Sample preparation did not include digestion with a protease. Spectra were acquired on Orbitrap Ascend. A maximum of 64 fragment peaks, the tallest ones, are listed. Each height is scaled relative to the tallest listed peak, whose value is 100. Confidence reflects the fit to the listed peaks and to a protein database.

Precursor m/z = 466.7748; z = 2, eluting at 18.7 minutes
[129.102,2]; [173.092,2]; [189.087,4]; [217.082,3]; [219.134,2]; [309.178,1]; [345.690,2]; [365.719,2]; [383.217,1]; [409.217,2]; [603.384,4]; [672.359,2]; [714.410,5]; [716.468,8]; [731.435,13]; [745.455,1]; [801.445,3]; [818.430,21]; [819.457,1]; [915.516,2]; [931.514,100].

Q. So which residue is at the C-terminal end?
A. Leucine or isoleucine (L/I).

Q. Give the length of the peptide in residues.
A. Length: 8 residues.

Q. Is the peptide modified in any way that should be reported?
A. Negative.

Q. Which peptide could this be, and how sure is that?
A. SEIKQKSL (99%)

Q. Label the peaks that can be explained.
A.
ion	m/z
y6	716.468
b6	714.410
a2	189.087
y5	603.384
b2	217.082
b7	801.445
y2	219.134

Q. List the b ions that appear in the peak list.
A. b2, b6 and b7.

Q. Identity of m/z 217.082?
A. The annotation at m/z 217.082 is b2, which stands for the first 2 residues (SE), charge 1+.

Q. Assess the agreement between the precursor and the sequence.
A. The computed m/z is 466.7742; the error is therefore +1.3 ppm.

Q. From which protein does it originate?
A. WW domain-binding protein 4 (WBP4, O75554), residues 45 to 52.